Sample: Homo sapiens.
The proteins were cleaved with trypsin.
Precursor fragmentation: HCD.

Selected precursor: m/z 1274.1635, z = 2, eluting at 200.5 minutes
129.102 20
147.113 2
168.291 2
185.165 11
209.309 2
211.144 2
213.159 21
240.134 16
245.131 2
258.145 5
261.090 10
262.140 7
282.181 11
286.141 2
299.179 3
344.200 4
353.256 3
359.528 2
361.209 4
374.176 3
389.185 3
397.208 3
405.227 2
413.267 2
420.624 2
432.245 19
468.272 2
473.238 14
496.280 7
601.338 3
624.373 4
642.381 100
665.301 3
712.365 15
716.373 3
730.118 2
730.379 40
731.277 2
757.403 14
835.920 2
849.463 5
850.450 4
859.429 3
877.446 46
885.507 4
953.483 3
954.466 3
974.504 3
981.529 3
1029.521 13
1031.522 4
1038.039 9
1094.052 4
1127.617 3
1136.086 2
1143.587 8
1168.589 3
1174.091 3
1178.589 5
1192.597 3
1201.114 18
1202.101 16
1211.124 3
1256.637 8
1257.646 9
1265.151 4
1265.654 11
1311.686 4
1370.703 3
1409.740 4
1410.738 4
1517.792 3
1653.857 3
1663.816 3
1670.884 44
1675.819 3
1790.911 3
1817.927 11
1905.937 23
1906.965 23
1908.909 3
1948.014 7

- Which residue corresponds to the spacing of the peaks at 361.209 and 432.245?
  The distance between the peaks is 71.036, which fits the residue mass of alanine (A), 71.037.

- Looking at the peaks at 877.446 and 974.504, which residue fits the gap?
  They sit 97.058 apart, and that matches proline (P) (residue mass 97.053).

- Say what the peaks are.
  {"147.11": "y1", "262.14": "y2", "361.21": "y3", "432.25": "y4", "642.38": "y6", "757.40": "y7", "885.51": "y8", "1127.62": "y10", "1256.64": "y11", "1670.88": "y15", "1817.93": "y16", "1038.04": "y18 2+", "213.16": "b2", "344.20": "b3", "473.24": "b4", "601.34": "b5", "730.38": "b6", "877.45": "b7", "974.50": "b8", "1031.52": "b9", "1178.59": "b10", "1790.91": "b15", "1905.94": "b16", "953.48": "b16 2+", "1094.05": "b19 2+", "1143.59": "b20 2+", "1201.11": "b21 2+", "129.10": "y1-H2O", "624.37": "y6-H2O", "1653.86": "y15-NH3", "1029.52": "y18-NH3 2+", "712.37": "b6-H2O", "859.43": "b7-H2O", "1192.60": "b21-NH3 2+", "185.17": "a2", "1265.15": "p-H2O 2+", "1265.65": "p-NH3 2+", "211.14": "int(PL)", "240.13": "int(EK-H2O)", "245.13": "int(LM)", "258.15": "int(EK)", "261.09": "int(ME)", "282.18": "int(PLA)", "286.14": "int(AVD)", "374.18": "int(LME)", "389.19": "int(MEK)", "397.21": "int(DPLA)", "1257.65": "y11 iso1"}

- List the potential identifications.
  VLMEKEFPGFLENQKDPLAVDK (confidence 99%)